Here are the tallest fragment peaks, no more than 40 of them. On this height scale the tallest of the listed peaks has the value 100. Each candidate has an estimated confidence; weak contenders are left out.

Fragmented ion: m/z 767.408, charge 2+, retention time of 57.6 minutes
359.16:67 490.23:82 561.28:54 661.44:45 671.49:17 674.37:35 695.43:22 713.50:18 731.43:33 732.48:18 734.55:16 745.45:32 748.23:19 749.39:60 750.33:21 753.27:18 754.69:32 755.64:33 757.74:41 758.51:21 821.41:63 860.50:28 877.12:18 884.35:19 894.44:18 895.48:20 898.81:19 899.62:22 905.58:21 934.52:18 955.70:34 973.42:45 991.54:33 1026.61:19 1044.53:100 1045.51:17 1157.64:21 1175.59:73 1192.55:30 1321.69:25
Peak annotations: 359.16 y3 +PSR | 490.23 y4 +M | 561.28 y5 +A | 674.37 y6 +I | 821.41 y7 +F | 934.52 y8 +L | 991.54 y9 +G | 1192.55 y12 +GGS | 1321.69 y13 +E | 661.44 y13^2 | 713.50 b8 | 860.50 b9 +F | 973.42 b10 +I | 1044.53 b11 +A | 1175.59 b12 +M | 695.43 b8-18 | 1026.61 b11-18 | 1157.64 b12-18 | 1045.51 b11 isotope
Potential peptides:
1. VIEGGSGLFIAMPSR | 99%
Modified residues: none; Backbone bonds with an ion: 9 of 14; Precursor neutral mass: 1532.801 Da; Stretches of unproven order: V1-I2, G4-S6, P13-R15

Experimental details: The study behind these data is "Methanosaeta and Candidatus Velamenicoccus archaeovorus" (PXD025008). Sample details: run type: fraction series; organism: Methanosaeta and Candidatus Velamenicoccus archaeovorus (enrichment culture); material: cells; medium: methanogenic medium with limonene as carbon source; fraction: gel slice 10. Digestion enzyme: trypsin. Precursors were fragmented using CID; instrument: LTQ Orbitrap Velos. The fragment scans are low resolution (about ±0.5 m/z).